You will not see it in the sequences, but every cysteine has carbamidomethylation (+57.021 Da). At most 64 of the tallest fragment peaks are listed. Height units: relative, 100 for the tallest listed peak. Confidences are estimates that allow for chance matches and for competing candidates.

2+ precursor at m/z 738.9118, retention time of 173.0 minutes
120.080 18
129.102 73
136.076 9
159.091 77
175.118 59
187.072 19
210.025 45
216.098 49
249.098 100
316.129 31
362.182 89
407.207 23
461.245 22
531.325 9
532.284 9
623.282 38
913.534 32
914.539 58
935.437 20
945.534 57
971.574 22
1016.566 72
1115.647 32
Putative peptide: [Gln->pyro-Glu]-QHIVAALEESLKR
Confidence: highly likely
Mods: cyclisation to pyroglutamate on the N-terminus
Chemical formula: C65H109N19O20
Error: -0.4 ppm
Bond coverage: 5 of 12
Observed mass: 1475.809 Da
Order not shown by the fragments: Q1-H2, A6-K12
Ions assigned: {"175.118": "y1", "945.534": "y8", "1016.566": "y9", "1115.647": "y10", "249.098": "b2", "362.182": "b3", "461.245": "b4", "532.284": "b5"}

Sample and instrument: The origin of the sample is Pseudomonas putida KT2440. Digestion of the proteins employed trypsin. Instrument for these spectra: LTQ Orbitrap XL.